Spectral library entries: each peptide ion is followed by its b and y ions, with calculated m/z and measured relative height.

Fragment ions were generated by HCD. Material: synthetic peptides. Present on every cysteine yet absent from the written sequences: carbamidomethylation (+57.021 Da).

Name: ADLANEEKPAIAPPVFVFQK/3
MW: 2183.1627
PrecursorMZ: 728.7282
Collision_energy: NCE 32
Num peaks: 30
147.113 70 y1+
187.071 80 b2+
275.171 40 y2+
300.155 280 b3+
371.193 70 b4+
422.240 140 y3+
432.753 170 y7++
481.279 999 y8++
484.738 20 b9++
485.235 50 b5+
520.256 10 b10++
521.308 80 y4+
614.278 70 b6+
668.377 190 y5+
743.321 60 b7+
767.445 80 y6+
864.498 569 y7+
871.416 30 b8+
907.496 50 y16++
943.015 40 y17++
961.551 849 y8+
968.468 30 b9+
999.557 20 y18++
1032.588 160 y9+
1039.505 140 b10+
1145.672 20 y10+
1152.589 60 b11+
1216.709 20 y11+
1223.627 120 b12+
1313.762 180 y12+

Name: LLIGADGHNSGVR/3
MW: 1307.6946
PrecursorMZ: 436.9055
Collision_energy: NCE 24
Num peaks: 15
175.119 20 y1+
227.175 250 b2+
335.175 20 y6++
363.686 60 y7++
418.241 20 y4+
421.199 70 y8++
456.718 100 y9++
485.228 739 y10++
532.284 60 y5+
541.771 999 y11++
598.313 100 y12++
669.343 20 y6+
726.364 40 y7+
841.391 20 y8+
969.450 30 y10+

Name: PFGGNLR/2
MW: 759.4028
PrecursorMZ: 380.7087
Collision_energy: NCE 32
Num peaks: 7
175.119 220 y1+
245.128 60 b2+
288.203 20 y2+
402.246 10 y3+
459.267 50 y4+
516.289 899 y5+
663.357 999 y6+

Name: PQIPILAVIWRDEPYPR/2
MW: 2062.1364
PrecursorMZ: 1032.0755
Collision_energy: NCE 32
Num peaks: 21
175.119 80 y1+
226.119 689 b2+
272.172 90 y2+
339.203 350 b3+
436.255 20 b4+
532.288 999 y4+
549.340 60 b5+
661.330 959 y5+
662.424 20 b6+
733.461 30 b7+
757.909 20 y12++
776.357 100 y6+
832.529 30 b8+
862.978 360 y14++
919.520 110 y15++
983.549 30 y16++
1287.794 20 b11+
1330.690 20 y10+
1402.821 609 b12+
1531.863 280 b13+
1724.948 50 y14+

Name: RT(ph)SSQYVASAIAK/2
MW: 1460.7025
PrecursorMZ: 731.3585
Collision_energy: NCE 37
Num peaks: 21
147.113 559 y1+
218.150 999 y2+
331.234 250 y3+
338.122 230 b2+
402.158 200 b6++
402.271 110 y4+
451.692 370 b7++
487.211 160 b8++
489.303 130 y5+
530.727 50 b9++
560.340 120 y6+
640.245 310 b5+
659.409 40 y7+
803.308 809 b6+
902.377 270 b7+
973.414 180 b8+
1060.446 70 b9+
1124.595 40 y11+
1131.483 240 b10+
1244.567 90 b11+
1315.604 50 b12+